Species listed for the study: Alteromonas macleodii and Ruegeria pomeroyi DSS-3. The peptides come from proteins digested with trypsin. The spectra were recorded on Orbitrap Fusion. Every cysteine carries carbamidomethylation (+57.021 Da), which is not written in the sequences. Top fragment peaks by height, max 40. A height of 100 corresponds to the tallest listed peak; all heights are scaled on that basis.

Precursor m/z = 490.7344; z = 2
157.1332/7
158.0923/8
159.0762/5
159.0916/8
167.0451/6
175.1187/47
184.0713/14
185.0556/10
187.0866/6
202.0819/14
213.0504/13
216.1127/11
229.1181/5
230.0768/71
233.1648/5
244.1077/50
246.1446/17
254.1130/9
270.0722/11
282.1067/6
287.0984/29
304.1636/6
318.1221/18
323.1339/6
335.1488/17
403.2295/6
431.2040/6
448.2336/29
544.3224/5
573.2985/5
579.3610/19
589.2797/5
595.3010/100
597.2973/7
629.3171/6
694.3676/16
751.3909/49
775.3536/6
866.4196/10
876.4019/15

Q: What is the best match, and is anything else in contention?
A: NDGVFLCR
Chance of being right: 99%
Lower-ranked matches: nothing close

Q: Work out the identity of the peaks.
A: 158.0923 (y1-NH3); 175.1187 (y1); 202.0819 (a2); 213.0504 (b2-NH3); 230.0768 (b2); 270.0722 (b3-NH3); 287.0984 (b3); 304.1636 (int GVF); 318.1221 (y2-NH3); 335.1488 (y2); 431.2040 (y3-NH3); 448.2336 (y3); 595.3010 (y4); 694.3676 (y5); 751.3909 (y6); 866.4196 (y7)

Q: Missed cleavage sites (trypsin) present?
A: No missed cleavages.

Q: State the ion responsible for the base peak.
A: That peak, m/z 595.3010, is y4: the last 4 residues (FLCR), charge 1+.

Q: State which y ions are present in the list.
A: y1, y2, y3, y4, y5, y6 and y7.